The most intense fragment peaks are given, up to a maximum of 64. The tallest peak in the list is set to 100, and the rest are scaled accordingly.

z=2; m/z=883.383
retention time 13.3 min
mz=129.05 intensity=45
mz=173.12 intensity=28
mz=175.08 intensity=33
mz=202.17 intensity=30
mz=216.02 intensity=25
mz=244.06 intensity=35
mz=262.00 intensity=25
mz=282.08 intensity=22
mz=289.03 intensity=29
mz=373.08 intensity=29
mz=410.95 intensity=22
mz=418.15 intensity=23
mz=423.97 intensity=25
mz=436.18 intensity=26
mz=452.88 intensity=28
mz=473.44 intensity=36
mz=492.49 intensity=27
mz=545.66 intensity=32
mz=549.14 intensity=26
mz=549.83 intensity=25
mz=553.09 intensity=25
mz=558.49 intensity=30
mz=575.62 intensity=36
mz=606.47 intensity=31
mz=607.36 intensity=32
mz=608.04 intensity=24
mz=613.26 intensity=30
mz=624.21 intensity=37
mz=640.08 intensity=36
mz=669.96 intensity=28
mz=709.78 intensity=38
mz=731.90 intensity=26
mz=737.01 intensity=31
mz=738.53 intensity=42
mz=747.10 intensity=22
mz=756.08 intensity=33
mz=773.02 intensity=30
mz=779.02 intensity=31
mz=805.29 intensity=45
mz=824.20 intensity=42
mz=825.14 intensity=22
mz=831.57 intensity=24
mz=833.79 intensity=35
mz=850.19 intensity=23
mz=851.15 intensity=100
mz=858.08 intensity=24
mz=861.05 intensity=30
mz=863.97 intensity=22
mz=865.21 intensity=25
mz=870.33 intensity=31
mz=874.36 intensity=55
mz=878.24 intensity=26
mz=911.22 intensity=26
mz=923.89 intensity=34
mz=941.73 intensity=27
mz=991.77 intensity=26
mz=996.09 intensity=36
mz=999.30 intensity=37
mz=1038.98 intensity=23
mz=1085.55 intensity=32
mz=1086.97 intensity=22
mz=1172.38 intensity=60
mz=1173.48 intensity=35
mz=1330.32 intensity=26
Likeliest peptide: SSNM[Oxidation]SASSSSSLATSMSK (0.99)
Molecular formula: C66H116N20O32S2; Residues the ladder does not order: S5-A6, T14-K18
Fragment ions:
y5	553.09
y6	624.21
y7	737.01
y8	824.20
y9	911.22
y11	1085.55
y12	1172.38
y14	1330.32
b2	175.08
b3	289.03
b4	436.18
y1-H2O	129.05
y2-H2O	216.02
b4-H2O	418.15
parent-H2O++	874.36
y8 isotope	825.14
y12 isotope	1173.48

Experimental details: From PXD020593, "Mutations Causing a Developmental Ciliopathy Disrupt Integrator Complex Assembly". The study's record names Drosophila melanogaster and Homo sapiens. Sample details: strain: S2. The proteins were cleaved with trypsin. Acquired on Orbitrap Fusion. Fragment tolerance: 0.5 m/z.